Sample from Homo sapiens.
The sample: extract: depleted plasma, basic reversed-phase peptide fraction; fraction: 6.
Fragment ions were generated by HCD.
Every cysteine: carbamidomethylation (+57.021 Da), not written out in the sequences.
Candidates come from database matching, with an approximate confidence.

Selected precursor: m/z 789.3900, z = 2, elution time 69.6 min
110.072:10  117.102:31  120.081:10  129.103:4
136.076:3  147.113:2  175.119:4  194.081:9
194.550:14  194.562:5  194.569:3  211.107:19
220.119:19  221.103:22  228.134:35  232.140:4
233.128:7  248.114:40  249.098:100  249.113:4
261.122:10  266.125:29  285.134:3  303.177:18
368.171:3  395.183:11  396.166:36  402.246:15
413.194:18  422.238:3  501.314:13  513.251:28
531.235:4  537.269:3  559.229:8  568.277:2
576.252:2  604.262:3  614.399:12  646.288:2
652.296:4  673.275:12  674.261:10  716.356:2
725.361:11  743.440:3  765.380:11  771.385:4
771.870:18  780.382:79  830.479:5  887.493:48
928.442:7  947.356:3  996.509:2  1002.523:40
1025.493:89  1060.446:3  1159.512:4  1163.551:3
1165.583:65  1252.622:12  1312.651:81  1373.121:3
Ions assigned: imm. H at 110.072; imm. F at 120.081; imm. Y at 136.076; y(1) at 175.119; internal-VAG at 228.134; y(2) at 232.140; b(2)-H2O at 248.114; b(2)-NH3 at 249.098; b(2) at 266.125; internal-HF at 285.134; y(3) at 303.177; b(3)-H2O at 395.183; b(3)-NH3 at 396.166; y(4) at 402.246; b(3) at 413.194; y(5) at 501.314; b(4)-NH3 at 559.229; b(4) at 576.252; y(6) at 614.399; b(5)-H2O at 673.275; b(5)-NH3 at 674.261; y(13)-H2O++ at 716.356; y(13)++ at 725.361; y(7) at 743.440; precursor-H2O++ at 780.382; y(8) at 830.479; y(9) at 887.493; b(8)-NH3 at 947.356; y(10) at 1002.523; b(9)-NH3 at 1060.446; b(10)-NH3 at 1159.512; y(11) at 1165.583; y(12) at 1312.651
Call: QHFYDGSEIVVAGR, probability 0.99
Chemical formula: C70H104N20O22; Precursor error: +1.3 ppm; Backbone bonds with an ion: 13 of 13; Protein: Inter-alpha-trypsin inhibitor heavy chain H3 (ITIH3, Q06033); Protein positions: 493-506; Residues the ladder does not order: none